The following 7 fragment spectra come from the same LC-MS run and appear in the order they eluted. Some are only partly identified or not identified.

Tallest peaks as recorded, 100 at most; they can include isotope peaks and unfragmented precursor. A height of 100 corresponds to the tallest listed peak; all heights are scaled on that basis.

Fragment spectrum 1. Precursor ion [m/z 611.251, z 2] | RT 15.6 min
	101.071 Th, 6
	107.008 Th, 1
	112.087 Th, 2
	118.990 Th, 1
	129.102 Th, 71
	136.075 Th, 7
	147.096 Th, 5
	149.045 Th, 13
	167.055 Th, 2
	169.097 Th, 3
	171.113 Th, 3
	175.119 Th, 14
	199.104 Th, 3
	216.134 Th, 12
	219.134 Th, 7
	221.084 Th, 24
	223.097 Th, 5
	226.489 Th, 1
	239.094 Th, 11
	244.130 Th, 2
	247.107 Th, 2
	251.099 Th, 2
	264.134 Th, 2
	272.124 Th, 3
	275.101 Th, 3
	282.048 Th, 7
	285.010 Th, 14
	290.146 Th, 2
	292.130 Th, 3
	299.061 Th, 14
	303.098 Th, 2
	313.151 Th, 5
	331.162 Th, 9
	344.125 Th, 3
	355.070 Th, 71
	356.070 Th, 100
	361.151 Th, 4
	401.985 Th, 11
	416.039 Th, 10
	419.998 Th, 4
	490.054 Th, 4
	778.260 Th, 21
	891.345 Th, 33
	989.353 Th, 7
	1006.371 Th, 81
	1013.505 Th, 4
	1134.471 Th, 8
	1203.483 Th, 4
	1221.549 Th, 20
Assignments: y1 +R = 175.119 | y2 +D = 290.146 | y6 = 778.260 | y7 +L = 891.345 | y8 +D = 1006.371 | y9 +K = 1134.471 | b2 +SK = 216.134 | b3 +D = 331.162 | y8-NH3 = 989.353 | b3-H2O = 313.151 | immonium R-NH3 = 112.087
Peptide call: SKDLNNC[Methylthio]E[Dehydrated]DR
How sure: likely, 80%
Competing matches: SKDLNNC[Methylthio]ED[Dehydrated]R [unlikely, 10%]
The site of the modification is ambiguous.

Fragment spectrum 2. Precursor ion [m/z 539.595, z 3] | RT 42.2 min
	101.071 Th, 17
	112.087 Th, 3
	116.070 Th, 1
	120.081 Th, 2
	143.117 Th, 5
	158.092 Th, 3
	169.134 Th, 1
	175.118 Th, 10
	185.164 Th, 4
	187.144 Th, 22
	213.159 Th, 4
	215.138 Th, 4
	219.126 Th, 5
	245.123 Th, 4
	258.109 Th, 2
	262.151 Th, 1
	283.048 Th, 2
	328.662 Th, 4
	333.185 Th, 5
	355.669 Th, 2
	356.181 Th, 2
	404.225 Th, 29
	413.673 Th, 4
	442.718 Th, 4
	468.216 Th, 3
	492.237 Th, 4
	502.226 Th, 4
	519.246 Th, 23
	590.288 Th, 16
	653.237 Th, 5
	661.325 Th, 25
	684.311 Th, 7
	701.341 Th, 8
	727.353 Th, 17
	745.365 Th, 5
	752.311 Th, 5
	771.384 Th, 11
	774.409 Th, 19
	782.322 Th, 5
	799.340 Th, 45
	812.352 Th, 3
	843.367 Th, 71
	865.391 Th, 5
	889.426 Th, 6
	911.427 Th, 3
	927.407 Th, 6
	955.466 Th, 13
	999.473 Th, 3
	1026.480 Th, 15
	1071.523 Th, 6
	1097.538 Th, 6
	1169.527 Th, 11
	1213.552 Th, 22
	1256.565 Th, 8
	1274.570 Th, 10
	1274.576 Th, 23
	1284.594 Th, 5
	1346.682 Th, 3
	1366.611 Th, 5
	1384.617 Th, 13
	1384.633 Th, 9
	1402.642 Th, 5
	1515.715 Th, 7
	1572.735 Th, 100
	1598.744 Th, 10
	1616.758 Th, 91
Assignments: none made
Peptide call: no reliable match

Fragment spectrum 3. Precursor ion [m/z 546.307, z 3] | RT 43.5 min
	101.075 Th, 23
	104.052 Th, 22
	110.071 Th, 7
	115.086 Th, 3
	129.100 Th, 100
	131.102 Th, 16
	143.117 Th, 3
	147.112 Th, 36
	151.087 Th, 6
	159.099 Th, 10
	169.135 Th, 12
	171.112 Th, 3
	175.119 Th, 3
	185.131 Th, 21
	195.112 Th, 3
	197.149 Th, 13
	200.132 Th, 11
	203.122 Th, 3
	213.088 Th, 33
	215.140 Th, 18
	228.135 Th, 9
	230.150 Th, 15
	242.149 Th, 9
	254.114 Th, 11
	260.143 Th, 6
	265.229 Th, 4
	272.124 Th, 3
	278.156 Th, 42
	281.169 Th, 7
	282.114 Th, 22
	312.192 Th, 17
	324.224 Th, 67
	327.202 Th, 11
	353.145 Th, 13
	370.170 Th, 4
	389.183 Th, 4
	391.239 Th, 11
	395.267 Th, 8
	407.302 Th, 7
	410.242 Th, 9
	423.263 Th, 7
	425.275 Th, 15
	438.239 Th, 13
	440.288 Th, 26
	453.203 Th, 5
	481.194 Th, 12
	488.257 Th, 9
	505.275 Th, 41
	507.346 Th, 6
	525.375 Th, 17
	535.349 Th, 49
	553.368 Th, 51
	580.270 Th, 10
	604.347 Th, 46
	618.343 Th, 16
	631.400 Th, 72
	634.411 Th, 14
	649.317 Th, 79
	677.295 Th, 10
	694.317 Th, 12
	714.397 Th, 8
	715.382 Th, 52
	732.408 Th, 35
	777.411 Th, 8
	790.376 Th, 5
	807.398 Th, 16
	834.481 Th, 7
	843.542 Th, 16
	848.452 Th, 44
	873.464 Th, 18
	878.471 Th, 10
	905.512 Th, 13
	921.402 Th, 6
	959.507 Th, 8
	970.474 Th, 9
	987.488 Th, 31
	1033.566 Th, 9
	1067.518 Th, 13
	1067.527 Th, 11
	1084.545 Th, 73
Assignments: y1 +K = 147.112 | y2 +M = 278.156 | y3 +I = 391.239 | y4 +N = 505.275 | y5 +V = 604.347 | y6 +Q = 732.408 | y9 +D[Dehydrated]SA = 987.488 | y10 +P = 1084.545 | b2 +KT = 230.150 | b3 +P = 327.202 | b4 +L = 440.288 | b5 +L = 553.368 | b8 +PD[Dehydrated]S = 834.481 | b9 +A = 905.512 | b10 +Q = 1033.566 | y2-H2O = 260.143 | y4-NH3 = 488.257 | y6-NH3 = 715.382 | y8-NH3 = 873.464 | y9-NH3 = 970.474 | y10-NH3 = 1067.518 | b4-NH3 = 423.263 | a5 = 525.375 | int. TPL = 312.192 | int. PD[Dehydrated]SA = 353.145 | int. TPLL = 425.275 | int. PD[Dehydrated]SAQV = 580.270 | immonium M = 104.052
Peptide call: KTPLLPD[Dehydrated]SAQVNIMK
How sure: unlikely, 35%
Competing matches: KTPILPD[Dehydrated]SAQVNIMK [unlikely, 35%]; KTPLLPDS[Dehydrated]AQVNIMK [unlikely, 15%]

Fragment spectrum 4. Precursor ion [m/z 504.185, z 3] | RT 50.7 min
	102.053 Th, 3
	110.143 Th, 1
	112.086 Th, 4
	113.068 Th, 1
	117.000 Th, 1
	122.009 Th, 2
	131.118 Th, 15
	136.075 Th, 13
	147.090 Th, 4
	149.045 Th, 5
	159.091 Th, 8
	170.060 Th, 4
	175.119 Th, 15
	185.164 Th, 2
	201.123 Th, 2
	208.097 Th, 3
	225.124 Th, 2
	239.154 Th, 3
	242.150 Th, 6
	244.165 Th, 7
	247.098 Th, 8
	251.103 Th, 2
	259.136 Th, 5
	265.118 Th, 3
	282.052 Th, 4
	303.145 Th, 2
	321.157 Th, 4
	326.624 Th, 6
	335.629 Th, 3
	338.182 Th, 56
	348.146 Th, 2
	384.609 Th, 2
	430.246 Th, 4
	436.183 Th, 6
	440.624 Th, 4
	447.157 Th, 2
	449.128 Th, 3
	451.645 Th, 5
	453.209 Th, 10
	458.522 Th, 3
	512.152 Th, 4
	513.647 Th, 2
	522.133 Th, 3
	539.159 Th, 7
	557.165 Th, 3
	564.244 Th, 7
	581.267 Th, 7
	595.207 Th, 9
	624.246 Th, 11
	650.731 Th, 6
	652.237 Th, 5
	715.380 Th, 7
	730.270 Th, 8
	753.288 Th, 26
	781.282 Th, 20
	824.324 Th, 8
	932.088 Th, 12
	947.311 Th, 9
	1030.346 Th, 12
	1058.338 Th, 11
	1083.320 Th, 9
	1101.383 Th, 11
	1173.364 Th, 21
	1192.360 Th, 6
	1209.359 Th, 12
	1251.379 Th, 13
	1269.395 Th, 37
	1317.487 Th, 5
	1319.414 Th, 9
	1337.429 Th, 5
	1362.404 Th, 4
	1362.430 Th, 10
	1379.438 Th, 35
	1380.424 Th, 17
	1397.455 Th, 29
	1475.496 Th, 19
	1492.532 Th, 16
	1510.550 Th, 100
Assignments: y1 +R = 175.119 | y2 +Y = 338.182 | y3 +D = 453.209 | y4 +Q = 581.267 | y5 +C[Methylthio] = 730.270 | y7++ +E[Cation:Ca]E = 513.647 | y8 +G = 1083.320 | y9 +W = 1269.395 | y10 +Q = 1397.455 | b2 +IQ = 242.150 | b5 +WGE[Cation:Ca] = 652.237 | b6 +E = 781.282 | b8 +C[Methylthio]Q = 1058.338 | b9 +D = 1173.364 | y2-NH3 = 321.157 | y3-NH3 = 436.183 | y4-NH3 = 564.244 | y9-H2O = 1251.379 | y10-H2O = 1379.438 | y10-NH3 = 1380.424 | b2-NH3 = 225.124 | a5 = 624.246 | a6 = 753.288 | a8 = 1030.346 | int. EC[Methylthio]QD = 522.133 | int. QWGE[Cation:Ca] = 539.159 | immonium R-NH3 = 112.086 | immonium Y = 136.075 | immonium W = 159.091
Peptide call: IQWGEEC[Methylthio]QDYR + a calcium ion in place of two protons (+37.947 Da) (site open)
How sure: probable, 90%

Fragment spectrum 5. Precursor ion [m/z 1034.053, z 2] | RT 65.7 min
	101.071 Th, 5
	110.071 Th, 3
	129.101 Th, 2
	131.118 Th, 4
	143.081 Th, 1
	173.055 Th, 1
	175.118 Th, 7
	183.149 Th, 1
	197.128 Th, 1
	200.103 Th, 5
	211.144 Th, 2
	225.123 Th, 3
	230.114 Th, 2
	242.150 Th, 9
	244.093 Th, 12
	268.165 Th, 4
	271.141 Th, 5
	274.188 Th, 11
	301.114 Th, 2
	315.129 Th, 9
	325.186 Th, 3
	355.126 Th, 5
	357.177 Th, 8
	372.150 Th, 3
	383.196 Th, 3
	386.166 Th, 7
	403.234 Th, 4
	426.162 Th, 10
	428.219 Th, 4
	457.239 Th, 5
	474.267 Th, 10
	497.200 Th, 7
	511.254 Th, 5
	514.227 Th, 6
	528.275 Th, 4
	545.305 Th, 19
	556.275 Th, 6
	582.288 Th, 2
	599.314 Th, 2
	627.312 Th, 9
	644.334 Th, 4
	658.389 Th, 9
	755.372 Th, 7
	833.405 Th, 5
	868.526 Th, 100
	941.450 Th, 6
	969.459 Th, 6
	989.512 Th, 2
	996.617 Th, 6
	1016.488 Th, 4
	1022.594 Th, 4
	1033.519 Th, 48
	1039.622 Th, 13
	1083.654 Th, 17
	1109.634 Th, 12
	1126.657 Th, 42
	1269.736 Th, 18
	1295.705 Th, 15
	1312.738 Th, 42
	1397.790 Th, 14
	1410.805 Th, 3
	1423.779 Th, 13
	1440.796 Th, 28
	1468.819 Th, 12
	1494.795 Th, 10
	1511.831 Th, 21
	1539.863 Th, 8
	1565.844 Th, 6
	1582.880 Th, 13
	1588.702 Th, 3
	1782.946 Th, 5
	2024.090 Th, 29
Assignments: y1 +R = 175.118 | y2 +V = 274.188 | y3 +E = 403.234 | y4 +A = 474.267 | y5 +A = 545.305 | y6 +L = 658.389 | y8 +PL = 868.526 | y9 +K[Carbamyl] = 1039.622 | y10 +S = 1126.657 | y11 +W = 1312.738 | y12 +Q = 1440.796 | y13 +A = 1511.831 | y14 +A = 1582.880 | b2 +LQ = 242.150 | b3 +D = 357.177 | b6 +GAA = 556.275 | b7 +A = 627.312 | b8 +Q = 755.372 | b9 +W = 941.450 | y4-NH3 = 457.239 | y5-NH3 = 528.275 | y9-NH3 = 1022.594 | y10-NH3 = 1109.634 | y11-NH3 = 1295.705 | y12-NH3 = 1423.779 | y13-NH3 = 1494.795 | y14-NH3 = 1565.844 | b2-NH3 = 225.123 | a7 = 599.314 | int. AA = 143.081 | int. DG = 173.055 | int. PL-CO = 183.149 | int. AQ = 200.103 | int. PL = 211.144 | int. QD = 244.093 | int. AAQ = 271.141 | int. QDG = 301.114 | int. DGAA = 315.129 | int. QDGA = 372.150 | immonium Q = 101.071
Peptide call: LQDGAAAQWSK[Carbamyl]PLLAAEVR
How sure: probable, 90%
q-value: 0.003

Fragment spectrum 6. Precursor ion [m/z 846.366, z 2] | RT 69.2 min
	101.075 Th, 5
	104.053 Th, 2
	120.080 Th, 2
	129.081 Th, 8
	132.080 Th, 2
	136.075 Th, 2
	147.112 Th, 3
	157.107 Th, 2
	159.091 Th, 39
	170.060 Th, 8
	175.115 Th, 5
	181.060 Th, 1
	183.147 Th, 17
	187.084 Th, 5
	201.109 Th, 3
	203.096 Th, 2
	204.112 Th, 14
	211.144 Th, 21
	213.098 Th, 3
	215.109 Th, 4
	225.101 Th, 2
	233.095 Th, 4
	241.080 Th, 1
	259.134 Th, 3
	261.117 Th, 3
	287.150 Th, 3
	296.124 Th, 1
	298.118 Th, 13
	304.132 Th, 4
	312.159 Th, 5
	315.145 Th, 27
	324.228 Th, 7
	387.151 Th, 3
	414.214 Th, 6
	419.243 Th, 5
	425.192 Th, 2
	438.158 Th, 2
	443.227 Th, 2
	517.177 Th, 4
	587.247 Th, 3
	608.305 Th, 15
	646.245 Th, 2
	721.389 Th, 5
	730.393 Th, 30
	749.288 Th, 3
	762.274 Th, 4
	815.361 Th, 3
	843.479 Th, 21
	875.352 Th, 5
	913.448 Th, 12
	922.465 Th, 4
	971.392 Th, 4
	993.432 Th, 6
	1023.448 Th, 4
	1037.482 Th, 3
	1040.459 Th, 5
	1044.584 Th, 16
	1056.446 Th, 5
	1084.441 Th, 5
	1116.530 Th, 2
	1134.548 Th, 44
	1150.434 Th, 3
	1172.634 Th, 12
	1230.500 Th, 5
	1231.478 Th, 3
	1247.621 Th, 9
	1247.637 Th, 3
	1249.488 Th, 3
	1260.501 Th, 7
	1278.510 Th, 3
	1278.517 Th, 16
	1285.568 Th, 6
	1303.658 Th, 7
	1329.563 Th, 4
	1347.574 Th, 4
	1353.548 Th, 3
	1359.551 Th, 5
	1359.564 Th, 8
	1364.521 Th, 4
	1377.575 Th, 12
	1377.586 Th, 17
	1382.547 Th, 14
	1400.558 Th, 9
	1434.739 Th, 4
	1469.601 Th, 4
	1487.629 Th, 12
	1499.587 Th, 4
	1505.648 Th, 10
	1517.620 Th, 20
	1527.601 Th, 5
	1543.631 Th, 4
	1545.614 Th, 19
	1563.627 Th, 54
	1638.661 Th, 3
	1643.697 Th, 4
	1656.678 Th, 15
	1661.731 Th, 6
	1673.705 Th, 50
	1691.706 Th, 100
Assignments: y1 +K = 147.112 | y5 = 608.305 | y6 +L = 721.389 | y11 = 1278.517 | y12 +V = 1377.586 | y13 +Q = 1505.648 | b2 +WQ = 315.145 | b3 +V = 414.214 | b12 = 1382.547 | b13 +Y = 1545.614 | y11-H2O = 1260.501 | y12-H2O = 1359.564 | y13-H2O = 1487.629 | b2-NH3 = 298.118 | b13-H2O = 1527.601 | a2 = 287.150 | a13 = 1517.620 | int. ILP = 324.228 | immonium Y = 136.075 | immonium W = 159.091
Peptide call: WQVC[Methylthio]ADAILPSNYK plus a calcium ion in place of two protons (+37.947 Da), site not determined
How sure: probable, 90%

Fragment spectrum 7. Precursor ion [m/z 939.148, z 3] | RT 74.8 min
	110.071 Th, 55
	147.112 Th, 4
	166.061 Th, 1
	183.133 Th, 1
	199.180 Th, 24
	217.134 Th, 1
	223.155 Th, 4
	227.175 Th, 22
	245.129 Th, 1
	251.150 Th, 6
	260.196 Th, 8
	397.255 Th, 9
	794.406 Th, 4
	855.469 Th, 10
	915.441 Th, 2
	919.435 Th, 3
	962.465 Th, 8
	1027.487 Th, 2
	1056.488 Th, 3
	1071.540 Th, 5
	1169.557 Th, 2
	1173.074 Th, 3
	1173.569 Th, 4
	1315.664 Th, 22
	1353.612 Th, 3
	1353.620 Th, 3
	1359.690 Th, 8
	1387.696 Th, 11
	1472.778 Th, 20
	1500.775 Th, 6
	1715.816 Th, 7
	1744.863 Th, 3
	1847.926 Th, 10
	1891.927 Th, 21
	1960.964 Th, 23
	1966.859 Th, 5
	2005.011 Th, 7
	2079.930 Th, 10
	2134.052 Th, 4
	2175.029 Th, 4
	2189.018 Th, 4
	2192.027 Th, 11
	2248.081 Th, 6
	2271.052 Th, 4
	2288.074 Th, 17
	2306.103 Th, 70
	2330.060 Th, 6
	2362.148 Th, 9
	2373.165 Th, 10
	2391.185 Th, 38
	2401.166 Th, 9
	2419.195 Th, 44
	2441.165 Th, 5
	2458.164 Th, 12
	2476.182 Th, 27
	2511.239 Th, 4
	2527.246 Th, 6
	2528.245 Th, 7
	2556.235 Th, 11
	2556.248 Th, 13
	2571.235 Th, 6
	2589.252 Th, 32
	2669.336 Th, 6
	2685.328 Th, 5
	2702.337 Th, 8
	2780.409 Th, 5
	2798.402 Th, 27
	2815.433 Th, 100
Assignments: y1 +K = 147.112 | y2 +I = 260.196 | y3 +H = 397.255 | y8 = 855.469 | y10 +TD = 1071.540 | y12 +PF = 1315.664 | y19 = 2134.052 | y20 +N = 2248.081 | y21 +N = 2362.148 | y22 +N = 2476.182 | y23 +I = 2589.252 | y24 +L = 2702.337 | b2 +LL = 227.175 | b8 = 962.465 | b12 = 1387.696 | b13 +L = 1500.775 | b17 = 1960.964 | b20 +SSG = 2192.027 | b21 +N = 2306.103 | b22 +I = 2419.195 | b23 +H = 2556.235 | b24 +I = 2669.336 | y21-NH3++ = 1173.074 | y22-H2O = 2458.164 | y23-H2O = 2571.235 | y24-NH3 = 2685.328 | b20-NH3 = 2175.029 | b21-H2O = 2288.074 | b22-H2O = 2401.166 | a2 = 199.180 | a12 = 1359.690 | a13 = 1472.778 | a22 = 2391.185 | a23 = 2528.245 | prec = 2815.433 | int. PF-CO = 217.134 | int. IH-CO = 223.155 | int. PF = 245.129 | int. IH = 251.150 | immonium H = 110.071 | y21-NH3++ iso1 = 1173.569
Peptide call: LLINNNEIPLSQLPFTDSSGNIHIK + a calcium ion in place of two protons (+37.947 Da) (site open)
How sure: probable, 90%

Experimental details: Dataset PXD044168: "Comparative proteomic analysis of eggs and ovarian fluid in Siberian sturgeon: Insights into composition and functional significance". This sample is of Acipenser baerii origin. Digest: trypsin. Instrument | Orbitrap Exploris 480.